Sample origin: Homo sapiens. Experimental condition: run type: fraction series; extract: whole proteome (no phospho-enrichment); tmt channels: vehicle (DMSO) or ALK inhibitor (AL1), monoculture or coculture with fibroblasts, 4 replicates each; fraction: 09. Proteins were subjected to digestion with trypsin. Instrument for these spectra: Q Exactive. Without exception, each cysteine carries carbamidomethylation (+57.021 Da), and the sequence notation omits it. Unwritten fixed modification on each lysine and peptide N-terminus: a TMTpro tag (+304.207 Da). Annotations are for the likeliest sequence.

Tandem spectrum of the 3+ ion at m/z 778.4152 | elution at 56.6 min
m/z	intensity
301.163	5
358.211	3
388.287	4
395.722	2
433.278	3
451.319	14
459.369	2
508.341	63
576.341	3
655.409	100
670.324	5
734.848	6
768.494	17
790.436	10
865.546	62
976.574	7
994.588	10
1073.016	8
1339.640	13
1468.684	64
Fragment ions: int(PIF) at 358.211 | b4²⁺ at 395.722 | y5²⁺ at 433.278 | y1 at 451.319 | y2 at 508.341 | b2 at 576.341 | y3 at 655.409 | b9²⁺ at 670.324 | b10²⁺ at 734.848 | y4 at 768.494 | b4 at 790.436 | y5 at 865.546 | y6-H2O at 976.574 | y6 at 994.588 | b9 at 1339.640 | b10 at 1468.684
Best candidate: RDVDFEGTDEPIFGK, high
Formula: C92[13C]14H163N21[15N]4O33; Calculated monoisotopic mass: 2332.2196 Da; Share of listed intensity explained: 95%; From protein: Exosome RNA helicase MTR4 (MTREX, P42285); Location: 64-78